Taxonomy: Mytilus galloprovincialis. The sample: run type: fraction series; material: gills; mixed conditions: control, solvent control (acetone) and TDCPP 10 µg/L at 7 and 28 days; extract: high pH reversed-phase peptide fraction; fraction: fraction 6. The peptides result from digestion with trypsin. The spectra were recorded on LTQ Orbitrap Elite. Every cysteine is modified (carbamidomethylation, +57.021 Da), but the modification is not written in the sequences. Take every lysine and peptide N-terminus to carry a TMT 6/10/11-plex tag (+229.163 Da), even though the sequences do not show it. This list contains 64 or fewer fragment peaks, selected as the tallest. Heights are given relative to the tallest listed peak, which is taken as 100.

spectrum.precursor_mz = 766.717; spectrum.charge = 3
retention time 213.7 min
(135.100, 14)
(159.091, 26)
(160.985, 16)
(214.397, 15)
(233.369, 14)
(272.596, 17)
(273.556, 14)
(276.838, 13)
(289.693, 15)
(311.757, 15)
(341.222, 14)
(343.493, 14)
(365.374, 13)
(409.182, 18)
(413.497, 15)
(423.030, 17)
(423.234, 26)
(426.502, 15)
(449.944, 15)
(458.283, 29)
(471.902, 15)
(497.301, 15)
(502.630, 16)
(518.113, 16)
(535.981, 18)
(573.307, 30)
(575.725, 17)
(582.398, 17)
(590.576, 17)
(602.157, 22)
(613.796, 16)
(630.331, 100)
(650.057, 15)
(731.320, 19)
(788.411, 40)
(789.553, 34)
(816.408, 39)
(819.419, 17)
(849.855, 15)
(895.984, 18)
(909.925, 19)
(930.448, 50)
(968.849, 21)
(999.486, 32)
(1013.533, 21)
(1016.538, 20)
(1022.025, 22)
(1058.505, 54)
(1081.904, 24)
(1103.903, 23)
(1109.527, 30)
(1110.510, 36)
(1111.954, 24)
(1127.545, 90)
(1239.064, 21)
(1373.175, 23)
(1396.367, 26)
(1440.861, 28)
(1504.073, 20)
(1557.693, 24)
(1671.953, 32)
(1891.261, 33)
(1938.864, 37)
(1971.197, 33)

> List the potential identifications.
LDDGWNQIQFNLSDFTR
Probability correct: 0.99

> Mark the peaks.
159.09 immonium W
423.23 y3
458.28 b2
573.31 b3
630.33 b4
788.41 a5
816.41 b5
930.45 b6
999.49 y8
1058.51 b7
1109.53 y9-H2O
1110.51 y9-NH3
1127.55 y9
1938.86 y16-NH3

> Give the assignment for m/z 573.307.
The signal at m/z 573.307 corresponds to b3, namely the first 3 residues (LDD), charge 1+.

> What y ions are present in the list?
y3, y8 and y9.